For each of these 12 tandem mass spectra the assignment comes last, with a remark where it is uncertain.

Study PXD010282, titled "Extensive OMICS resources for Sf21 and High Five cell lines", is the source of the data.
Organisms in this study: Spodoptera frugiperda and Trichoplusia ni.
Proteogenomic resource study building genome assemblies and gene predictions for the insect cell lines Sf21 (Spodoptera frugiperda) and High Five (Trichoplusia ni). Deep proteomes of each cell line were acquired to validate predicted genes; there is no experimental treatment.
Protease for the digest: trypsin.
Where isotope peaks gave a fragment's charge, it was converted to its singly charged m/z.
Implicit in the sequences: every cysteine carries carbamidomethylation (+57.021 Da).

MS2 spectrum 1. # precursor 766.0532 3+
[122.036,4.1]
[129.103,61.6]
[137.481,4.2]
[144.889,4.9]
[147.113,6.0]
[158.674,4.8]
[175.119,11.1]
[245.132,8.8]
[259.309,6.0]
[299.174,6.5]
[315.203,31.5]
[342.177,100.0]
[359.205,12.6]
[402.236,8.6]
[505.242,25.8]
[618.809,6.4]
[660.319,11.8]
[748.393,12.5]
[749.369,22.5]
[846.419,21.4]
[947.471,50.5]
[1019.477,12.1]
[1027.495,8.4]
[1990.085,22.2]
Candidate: IKDEPLHSNSNLTSVEESPAK with an M+1 precursor [90%]
Fragment annotation: 129.103 is y1-H2O, 147.113 is y1, 315.203 is y3, 402.236 is y4, 660.319 is y6, 846.419 is y8, 947.471 is y9, 1027.495 is y19^2

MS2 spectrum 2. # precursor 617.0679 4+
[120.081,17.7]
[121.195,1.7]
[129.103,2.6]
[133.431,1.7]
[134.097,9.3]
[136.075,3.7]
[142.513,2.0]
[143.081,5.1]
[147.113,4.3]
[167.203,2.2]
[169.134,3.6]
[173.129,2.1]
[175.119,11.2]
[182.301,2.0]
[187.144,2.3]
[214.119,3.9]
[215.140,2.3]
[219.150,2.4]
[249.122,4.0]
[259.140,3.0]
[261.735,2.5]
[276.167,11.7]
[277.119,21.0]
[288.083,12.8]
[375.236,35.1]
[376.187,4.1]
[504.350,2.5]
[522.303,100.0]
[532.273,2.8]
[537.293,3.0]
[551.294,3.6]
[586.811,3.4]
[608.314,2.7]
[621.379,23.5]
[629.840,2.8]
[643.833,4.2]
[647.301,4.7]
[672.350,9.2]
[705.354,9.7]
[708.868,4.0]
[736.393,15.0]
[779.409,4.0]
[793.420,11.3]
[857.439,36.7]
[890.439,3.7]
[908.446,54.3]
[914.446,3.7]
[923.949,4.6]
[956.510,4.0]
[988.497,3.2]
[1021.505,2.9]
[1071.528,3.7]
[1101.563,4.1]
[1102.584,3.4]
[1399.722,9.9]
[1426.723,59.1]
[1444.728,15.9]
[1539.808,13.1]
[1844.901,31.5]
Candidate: AAATNALTHHIANGTLN(+0.98)GDVFVTR [90%]
Fragment annotation: 120.081 is immonium F, 143.081 is b2, 175.119 is y1, 187.144 is internal-LT-CO, 214.119 is b3, 215.140 is internal-LT, 259.140 is y2-NH3, 276.167 is y2, 288.083 is internal-N(+0.98)GD, 375.236 is y3, 522.303 is y4, 551.294 is b11^2, 586.811 is b12^2, 621.379 is y5, 643.833 is b13^2, 672.350 is b14^2, 736.393 is y6, 779.409 is b16^2, 793.420 is y7, 890.439 is y8-H2O, 908.446 is y8, 988.497 is b10, 1426.723 is b15-H2O, 1444.728 is b15, 1539.808 is b16-H2O, 1844.901 is b19

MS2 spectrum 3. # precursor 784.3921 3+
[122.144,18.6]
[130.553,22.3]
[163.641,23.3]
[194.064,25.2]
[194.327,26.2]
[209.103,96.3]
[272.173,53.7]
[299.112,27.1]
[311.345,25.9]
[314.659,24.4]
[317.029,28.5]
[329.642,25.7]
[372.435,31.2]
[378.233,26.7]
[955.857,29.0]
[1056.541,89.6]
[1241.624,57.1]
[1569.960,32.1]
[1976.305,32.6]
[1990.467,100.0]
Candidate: HAVGASPQTM(+15.99)LGQGNEEQVKPR with an M+1 precursor [55%]
Fragment annotation: 209.103 is b2, 272.173 is y2, 1056.541 is y9, 1241.624 is y11

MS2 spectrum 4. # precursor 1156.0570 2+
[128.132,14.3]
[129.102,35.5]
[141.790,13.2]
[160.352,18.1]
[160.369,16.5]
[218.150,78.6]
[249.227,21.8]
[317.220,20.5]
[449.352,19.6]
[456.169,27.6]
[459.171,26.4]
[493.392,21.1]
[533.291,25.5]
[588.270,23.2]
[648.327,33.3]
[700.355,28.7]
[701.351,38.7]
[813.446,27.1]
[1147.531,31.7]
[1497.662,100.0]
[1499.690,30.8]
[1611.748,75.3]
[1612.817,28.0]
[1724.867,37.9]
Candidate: KDDDLLLNENYSEIDTDVAK with an M+1 precursor [90%]
Fragment annotation: 129.102 is y1-H2O, 218.150 is y2, 317.220 is y3, 456.169 is b4-H2O, 459.171 is internal-DDDL, 533.291 is y5, 648.327 is y6, 700.355 is b6, 813.446 is b7, 1497.662 is y13

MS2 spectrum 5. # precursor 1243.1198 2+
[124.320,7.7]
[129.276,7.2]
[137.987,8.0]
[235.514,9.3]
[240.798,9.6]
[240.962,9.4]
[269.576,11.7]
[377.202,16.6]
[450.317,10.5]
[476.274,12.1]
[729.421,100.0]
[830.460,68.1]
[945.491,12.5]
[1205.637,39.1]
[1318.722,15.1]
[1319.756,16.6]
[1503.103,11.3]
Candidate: AMTYQNDTQIIFLDTPGVVTEK with an M+1 precursor [90%]
Fragment annotation: 377.202 is y3, 476.274 is y4, 729.421 is y7, 830.460 is y8, 945.491 is y9, 1205.637 is y11, 1318.722 is y12

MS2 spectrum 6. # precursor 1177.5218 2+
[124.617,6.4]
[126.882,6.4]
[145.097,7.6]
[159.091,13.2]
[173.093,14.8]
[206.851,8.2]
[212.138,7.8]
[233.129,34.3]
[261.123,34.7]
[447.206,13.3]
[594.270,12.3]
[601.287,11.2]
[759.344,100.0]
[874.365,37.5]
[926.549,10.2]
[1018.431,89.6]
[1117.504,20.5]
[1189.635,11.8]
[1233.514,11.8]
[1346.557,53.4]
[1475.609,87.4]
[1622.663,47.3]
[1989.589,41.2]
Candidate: TALPYWFENDVGSN(+0.98)NSGYYR [90%]
Fragment annotation: 145.097 is a2, 159.091 is immonium W, 173.093 is b2, 233.129 is internal-PY-CO, 261.123 is internal-PY, 447.206 is internal-PYW, 594.270 is internal-PYWF, 759.344 is y6, 874.365 is y7, 1018.431 is y9, 1117.504 is y10, 1346.557 is y12, 1475.609 is y13, 1622.663 is y14

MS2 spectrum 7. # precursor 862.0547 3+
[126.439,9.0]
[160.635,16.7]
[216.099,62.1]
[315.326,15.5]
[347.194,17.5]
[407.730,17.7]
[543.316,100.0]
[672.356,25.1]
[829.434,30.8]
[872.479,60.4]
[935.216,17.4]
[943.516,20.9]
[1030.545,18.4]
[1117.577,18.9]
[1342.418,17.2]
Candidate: SQMSFGSGFGSSSMSSSASIEPVAEK with an M+2 precursor [90%]
Fragment annotation: 216.099 is b2, 347.194 is y3, 543.316 is y5, 672.356 is y6, 872.479 is y8, 943.516 is y9, 1030.545 is y10, 1117.577 is y11

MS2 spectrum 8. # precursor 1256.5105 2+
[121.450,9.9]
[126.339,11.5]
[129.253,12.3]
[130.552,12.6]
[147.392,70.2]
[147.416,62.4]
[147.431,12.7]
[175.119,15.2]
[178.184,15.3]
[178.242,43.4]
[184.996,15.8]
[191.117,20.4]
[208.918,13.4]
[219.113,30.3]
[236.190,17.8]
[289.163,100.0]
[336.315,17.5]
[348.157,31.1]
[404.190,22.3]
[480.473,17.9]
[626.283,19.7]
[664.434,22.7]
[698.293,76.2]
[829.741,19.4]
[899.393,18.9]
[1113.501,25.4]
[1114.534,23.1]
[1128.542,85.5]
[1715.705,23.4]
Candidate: AFEMDTTEDNNESQSLYMDNR with an M+2 precursor [90%]
Fragment annotation: 175.119 is y1, 191.117 is a2, 219.113 is b2, 289.163 is y2, 348.157 is b3, 404.190 is y3, 698.293 is y5, 1113.501 is y9

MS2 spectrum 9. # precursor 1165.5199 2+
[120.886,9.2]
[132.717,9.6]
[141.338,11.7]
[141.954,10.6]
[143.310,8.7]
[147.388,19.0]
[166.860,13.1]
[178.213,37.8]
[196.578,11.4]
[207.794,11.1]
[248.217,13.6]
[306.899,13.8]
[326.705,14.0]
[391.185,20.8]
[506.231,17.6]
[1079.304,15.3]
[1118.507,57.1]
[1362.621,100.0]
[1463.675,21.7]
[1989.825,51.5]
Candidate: ASM(+15.99)DLANFTPFPDEWTVEDK with an M+1 precursor [60%]
Fragment annotation: 391.185 is y3, 1118.507 is y9, 1362.621 is y11, 1463.675 is y12

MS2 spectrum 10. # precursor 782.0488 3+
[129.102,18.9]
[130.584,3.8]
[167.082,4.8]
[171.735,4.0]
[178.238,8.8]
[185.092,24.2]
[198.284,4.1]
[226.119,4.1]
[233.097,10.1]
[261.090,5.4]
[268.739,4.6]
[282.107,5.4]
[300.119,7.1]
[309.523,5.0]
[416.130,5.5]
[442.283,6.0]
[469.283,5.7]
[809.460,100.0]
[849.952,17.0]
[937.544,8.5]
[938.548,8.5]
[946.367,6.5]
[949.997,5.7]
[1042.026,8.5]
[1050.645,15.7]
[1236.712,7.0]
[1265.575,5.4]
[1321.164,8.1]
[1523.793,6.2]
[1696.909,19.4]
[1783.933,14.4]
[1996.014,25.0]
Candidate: EMSPDSPFSEADLKPNPVVQR with an M+1 precursor [90%]
Fragment annotation: 167.082 is internal-SP-H2O, 185.092 is internal-SP, 233.097 is a2, 261.090 is b2, 282.107 is internal-SPD-H2O, 300.119 is internal-SPD, 469.283 is y8^2, 809.460 is y7, 937.544 is y8, 938.548 is y8+i, 949.997 is y17^2, 1042.026 is y19^2, 1050.645 is y9, 1236.712 is y11, 1696.909 is y15, 1783.933 is y16, 1996.014 is y18

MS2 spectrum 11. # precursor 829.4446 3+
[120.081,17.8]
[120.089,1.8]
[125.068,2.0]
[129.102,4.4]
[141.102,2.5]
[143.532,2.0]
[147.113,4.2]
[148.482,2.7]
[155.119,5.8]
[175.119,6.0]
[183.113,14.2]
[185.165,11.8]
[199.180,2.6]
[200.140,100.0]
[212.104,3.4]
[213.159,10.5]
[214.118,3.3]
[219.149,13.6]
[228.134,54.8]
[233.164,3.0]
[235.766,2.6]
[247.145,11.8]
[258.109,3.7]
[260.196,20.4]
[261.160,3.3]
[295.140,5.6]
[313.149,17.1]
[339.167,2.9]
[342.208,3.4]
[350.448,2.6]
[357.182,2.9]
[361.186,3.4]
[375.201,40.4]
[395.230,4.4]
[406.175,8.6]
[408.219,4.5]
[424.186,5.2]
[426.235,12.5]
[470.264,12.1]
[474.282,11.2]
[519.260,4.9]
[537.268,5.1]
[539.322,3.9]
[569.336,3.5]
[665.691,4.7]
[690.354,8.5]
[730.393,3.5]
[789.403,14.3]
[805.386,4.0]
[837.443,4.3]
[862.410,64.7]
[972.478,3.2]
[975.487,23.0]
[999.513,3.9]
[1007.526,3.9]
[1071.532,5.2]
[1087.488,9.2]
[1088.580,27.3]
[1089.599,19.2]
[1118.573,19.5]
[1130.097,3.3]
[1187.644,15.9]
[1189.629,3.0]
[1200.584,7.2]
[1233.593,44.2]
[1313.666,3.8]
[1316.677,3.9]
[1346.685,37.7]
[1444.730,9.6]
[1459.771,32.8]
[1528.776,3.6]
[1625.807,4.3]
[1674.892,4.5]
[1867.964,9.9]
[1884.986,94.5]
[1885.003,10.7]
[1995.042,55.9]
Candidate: NIFVQPNTILIN(+0.98)SNKGEEVDLK [98%]
Fragment annotation: 120.081 is immonium F, 129.102 is y1-H2O, 147.113 is y1, 200.140 is a2, 212.104 is internal-PN, 219.149 is internal-FV-CO, 228.134 is b2, 233.164 is internal-IF-CO, 247.145 is internal-FV, 260.196 is y2, 261.160 is internal-IF, 295.140 is internal-PNT-H2O, 313.149 is internal-PNT, 375.201 is b3, 426.235 is internal-PNTI, 539.322 is internal-PNTIL, 730.393 is y13^2, 789.403 is y7, 837.443 is y15^2, 1118.573 is y10, 1130.097 is y20^2, 1233.593 is y11, 1346.685 is y12, 1459.771 is y13, 1867.964 is y17-NH3, 1884.986 is y17, 1995.042 is b18-H2O

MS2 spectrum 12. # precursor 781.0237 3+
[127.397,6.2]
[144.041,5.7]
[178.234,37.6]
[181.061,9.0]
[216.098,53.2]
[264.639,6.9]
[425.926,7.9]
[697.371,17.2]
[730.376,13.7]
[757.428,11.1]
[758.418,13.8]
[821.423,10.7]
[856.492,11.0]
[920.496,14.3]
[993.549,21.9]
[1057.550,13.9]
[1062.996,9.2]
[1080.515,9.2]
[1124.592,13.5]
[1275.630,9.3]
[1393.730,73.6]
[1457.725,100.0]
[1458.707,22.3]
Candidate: SQSSNDTYPTAMHVSVAM(+15.99)ELR with an M+1 precursor [90%]
Fragment annotation: 216.098 is b2, 757.428 is y7-CH4SO, 821.423 is y7, 856.492 is y8-CH4SO, 920.496 is y8, 993.549 is y9-CH4SO, 1057.550 is y9, 1062.996 is y19^2, 1124.592 is y10-CH4SO, 1393.730 is y13-CH4SO, 1457.725 is y13